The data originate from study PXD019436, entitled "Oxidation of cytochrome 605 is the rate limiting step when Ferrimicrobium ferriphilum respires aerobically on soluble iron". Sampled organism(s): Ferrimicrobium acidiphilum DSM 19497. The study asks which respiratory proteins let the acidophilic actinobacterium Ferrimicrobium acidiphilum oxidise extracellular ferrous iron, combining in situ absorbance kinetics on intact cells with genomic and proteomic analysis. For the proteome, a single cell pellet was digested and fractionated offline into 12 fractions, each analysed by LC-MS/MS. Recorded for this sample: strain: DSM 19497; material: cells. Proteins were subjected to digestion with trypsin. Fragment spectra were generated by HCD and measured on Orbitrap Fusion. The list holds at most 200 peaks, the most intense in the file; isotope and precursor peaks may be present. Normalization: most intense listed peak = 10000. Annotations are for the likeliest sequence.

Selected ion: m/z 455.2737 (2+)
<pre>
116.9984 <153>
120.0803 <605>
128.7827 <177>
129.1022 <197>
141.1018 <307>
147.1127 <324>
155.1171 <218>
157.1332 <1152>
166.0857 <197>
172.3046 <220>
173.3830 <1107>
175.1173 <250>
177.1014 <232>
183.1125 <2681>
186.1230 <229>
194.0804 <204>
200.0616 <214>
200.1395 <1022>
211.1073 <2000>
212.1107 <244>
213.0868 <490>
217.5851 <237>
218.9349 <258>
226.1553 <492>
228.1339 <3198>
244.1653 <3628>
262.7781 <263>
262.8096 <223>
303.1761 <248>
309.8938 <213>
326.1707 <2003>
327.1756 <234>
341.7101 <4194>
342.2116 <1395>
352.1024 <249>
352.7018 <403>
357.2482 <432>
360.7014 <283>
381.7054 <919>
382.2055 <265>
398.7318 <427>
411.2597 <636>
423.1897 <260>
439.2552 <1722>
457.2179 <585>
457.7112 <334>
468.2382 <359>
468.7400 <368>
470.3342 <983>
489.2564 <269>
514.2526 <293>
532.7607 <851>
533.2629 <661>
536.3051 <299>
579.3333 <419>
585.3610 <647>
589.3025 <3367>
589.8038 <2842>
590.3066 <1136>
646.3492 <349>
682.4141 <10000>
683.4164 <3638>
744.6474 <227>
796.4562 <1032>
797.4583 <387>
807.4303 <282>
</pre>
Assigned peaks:
y1+ +K	147.1127
y2+ +P	244.1653
y3+ +L	357.2482
y4+ +L	470.3342
y5+ +D	585.3610
y6+ +P	682.4141
y6++	341.7101
y7+ +N	796.4562
y7++	398.7318
b2+ +LN	228.1339
y1-H2O+	129.1022
y2-H2O+	226.1553
b2-NH3+	211.1073
b4-NH3+	423.1897
a2+	200.1395
internal-PD	213.0868
internal-PDL	326.1707
internal-PDLL	439.2552
internal-PDLLP	536.3051
b2-NH3+ M+1	212.1107
internal-PDL M+1	327.1756
y6++ M+1	342.2116
y6+ M+1	683.4164
y7+ M+1	797.4583
Assignment: LNPDLLPK
Confidence: 0.99
Other possibilities: -
Mods: none | Elemental formula: C42H72N10O12 | Theoretical neutral mass: 908.5331 Da | Precursor mass error: -0.3 ppm | Intensity explained: 62% | Bond coverage: 7 of 7 | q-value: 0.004 | Stretches of unproven order: none